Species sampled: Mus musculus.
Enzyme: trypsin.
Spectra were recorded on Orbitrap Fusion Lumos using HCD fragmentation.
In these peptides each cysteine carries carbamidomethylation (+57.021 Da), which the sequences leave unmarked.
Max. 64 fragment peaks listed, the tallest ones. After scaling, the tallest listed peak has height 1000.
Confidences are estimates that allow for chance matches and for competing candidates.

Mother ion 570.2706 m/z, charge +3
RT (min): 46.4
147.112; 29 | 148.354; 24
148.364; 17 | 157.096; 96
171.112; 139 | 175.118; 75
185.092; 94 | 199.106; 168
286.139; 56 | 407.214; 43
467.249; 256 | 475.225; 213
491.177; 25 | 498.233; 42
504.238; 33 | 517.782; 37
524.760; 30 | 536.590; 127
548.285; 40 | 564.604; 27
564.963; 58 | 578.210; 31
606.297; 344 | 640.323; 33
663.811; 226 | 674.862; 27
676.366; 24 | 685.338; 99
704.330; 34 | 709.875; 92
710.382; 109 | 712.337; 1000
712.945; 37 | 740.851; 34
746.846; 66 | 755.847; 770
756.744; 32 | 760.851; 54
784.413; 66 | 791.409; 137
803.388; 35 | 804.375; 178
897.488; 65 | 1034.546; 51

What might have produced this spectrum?
TPSPDYDLYYYRR (prob. 0.99)

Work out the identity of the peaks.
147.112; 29 ? | 148.354; 24 ?
148.364; 17 ? | 157.096; 96 int(PS-CO)
171.112; 139 a2 | 175.118; 75 y1
185.092; 94 int(PS) | 199.106; 168 b2
286.139; 56 b3 | 407.214; 43 ?
467.249; 256 y6++ | 475.225; 213 y10+++
491.177; 25 int(PDYD) | 498.233; 42 ?
504.238; 33 y11+++ | 517.782; 37 ?
524.760; 30 y7++ | 536.590; 127 y12+++
548.285; 40 ? | 564.604; 27 precursor-NH3+++
564.963; 58 ? | 578.210; 31 ?
606.297; 344 y8++ | 640.323; 33 y4-NH3
663.811; 226 y9++ | 674.862; 27 ?
676.366; 24 ? | 685.338; 99 ?
704.330; 34 ? | 709.875; 92 ?
710.382; 109 ? | 712.337; 1000 y10++
712.945; 37 ? | 740.851; 34 ?
746.846; 66 y11-H2O++ | 755.847; 770 y11++
756.744; 32 ? | 760.851; 54 ?
784.413; 66 ? | 791.409; 137 ?
803.388; 35 y5-NH3 | 804.375; 178 y12++
897.488; 65 ? | 1034.546; 51 ?
Probable co-eluting peptide: KYAAELHLVHWNTK/3 at m/z 570.64, with y1 147.112, b6 676.366, y5 685.338, y6 784.413, y7 897.488, y8 1034.546